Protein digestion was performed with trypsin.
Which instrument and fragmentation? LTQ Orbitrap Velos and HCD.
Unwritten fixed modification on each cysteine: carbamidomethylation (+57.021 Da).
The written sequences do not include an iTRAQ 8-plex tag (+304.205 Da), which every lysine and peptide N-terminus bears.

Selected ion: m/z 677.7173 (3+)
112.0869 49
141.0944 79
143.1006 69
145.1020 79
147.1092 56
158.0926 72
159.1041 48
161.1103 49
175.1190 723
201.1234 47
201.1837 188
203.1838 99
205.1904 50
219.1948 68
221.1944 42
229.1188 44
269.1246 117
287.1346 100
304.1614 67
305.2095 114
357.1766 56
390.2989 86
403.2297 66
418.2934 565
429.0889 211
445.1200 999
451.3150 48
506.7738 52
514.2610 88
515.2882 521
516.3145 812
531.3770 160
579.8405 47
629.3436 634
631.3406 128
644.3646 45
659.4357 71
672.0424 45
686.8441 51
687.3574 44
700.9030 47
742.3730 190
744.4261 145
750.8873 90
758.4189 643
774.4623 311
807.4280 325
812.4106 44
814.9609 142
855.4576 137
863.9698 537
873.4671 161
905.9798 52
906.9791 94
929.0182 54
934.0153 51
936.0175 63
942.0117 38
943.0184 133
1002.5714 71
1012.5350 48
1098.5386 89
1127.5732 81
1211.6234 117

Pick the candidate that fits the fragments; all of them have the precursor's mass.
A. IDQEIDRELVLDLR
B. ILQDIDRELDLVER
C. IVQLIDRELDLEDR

B

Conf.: 0.99
Fragment matches: imm(R-NH3) at 112.0869; y1-NH3 at 158.0926; y1 at 175.1190; internal DI-CO at 201.1234; internal DI at 229.1188; y2-NH3 at 287.1346; y2 at 304.1614; tag ion at 305.2095; internal LQD at 357.1766; a1 at 390.2989; y3 at 403.2297; b1 at 418.2934; y8-NH3²⁺ at 506.7738; internal IDRE at 514.2610; y8²⁺ at 515.2882; y4 at 516.3145; b2 at 531.3770; b7²⁺ at 579.8405; y10²⁺ at 629.3436; y5 at 631.3406; b8²⁺ at 644.3646; b3 at 659.4357; prec-NH3³⁺ at 672.0424; b9²⁺ at 700.9030; y12-NH3²⁺ at 742.3730; y6 at 744.4261; y12²⁺ at 750.8873; b10²⁺ at 758.4189; b4 at 774.4623; y13²⁺ at 807.4280; b11²⁺ at 814.9609; y7-H2O at 855.4576; y7 at 873.4671; b13²⁺ at 929.0182; b6 at 1002.5714; y8-NH3 at 1012.5350; y9-NH3 at 1127.5732